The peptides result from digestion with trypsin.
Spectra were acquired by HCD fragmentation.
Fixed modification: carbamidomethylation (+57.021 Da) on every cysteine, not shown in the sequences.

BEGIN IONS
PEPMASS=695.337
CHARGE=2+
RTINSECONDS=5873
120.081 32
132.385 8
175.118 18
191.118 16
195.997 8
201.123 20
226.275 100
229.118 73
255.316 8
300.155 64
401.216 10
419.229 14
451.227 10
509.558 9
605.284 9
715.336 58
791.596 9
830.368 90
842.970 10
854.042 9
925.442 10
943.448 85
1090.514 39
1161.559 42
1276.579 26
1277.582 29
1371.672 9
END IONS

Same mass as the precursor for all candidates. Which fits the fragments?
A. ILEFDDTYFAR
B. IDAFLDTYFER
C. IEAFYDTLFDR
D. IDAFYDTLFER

Answer: B
The b and y ions that match come to 2 for A, 10 for B, 2 for C and 8 for D.

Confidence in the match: 99%
Fragment assignments:
830.37  y(6)
943.45  y(7)
229.12  b(2)
300.16  b(3)
715.34  y(5)
1161.56  y(9)
1090.51  y(8)
120.08  imm. F
1277.58  y(10) M+1
1276.58  y(10)
201.12  a(2)
175.12  y(1)
925.44  y(7)-H2O
451.23  y(3)